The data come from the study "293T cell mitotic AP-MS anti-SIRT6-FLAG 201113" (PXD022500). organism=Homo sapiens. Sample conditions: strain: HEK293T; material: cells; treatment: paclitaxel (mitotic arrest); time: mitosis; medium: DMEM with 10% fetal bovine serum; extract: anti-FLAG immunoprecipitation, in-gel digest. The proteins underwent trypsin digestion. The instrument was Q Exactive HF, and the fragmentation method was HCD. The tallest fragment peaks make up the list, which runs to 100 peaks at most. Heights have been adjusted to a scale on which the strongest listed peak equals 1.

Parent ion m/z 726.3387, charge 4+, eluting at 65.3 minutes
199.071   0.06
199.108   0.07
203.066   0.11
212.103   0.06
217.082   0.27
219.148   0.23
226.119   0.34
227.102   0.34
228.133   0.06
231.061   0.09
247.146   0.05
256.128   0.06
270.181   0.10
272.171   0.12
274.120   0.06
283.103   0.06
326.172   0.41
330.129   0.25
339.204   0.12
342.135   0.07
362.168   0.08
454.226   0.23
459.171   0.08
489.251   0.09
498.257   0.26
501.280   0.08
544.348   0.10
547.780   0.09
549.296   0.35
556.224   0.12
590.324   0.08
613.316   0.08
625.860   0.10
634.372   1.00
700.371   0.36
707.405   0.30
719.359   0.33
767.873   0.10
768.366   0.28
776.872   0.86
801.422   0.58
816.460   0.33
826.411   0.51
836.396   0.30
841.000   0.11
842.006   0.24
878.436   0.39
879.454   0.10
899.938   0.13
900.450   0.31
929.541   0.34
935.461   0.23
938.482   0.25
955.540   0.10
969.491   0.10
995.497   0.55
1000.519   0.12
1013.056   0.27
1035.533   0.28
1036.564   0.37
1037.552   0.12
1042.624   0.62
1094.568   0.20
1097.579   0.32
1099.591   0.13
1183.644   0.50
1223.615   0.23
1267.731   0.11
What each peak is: 776.872 = y13^2; 801.422 = y7; 995.497 = y8; 826.411 = y14^2; 326.172 = int PEV; 700.371 = y6; 719.359 = y12^2; 768.366 = y13-17^2; 498.257 = y8^2; 330.129 = int VDD; 1223.615 = y10; 1094.568 = y9; 899.938 = y15^2; 556.224 = b5; 272.171 = y2; 203.066 = a2; 767.873 = y13-18^2; 547.780 = y9^2; 231.061 = b2; 489.251 = y8-18^2; 459.171 = int DDVE; 362.168 = int FVD; 501.280 = y4
Proposed peptide: DDPEVQFSWFVDDVEVH(cam)TAQTQPR
How sure: probable
Runners-up: -
Chemical formula: C128H184N34O44 | Error: +1.8 ppm | Explained intensity: 38% | Stretches of unproven order: P3-V5, Q6-W9, D13-V14, A19-Q20, T21-Q22, P23-R24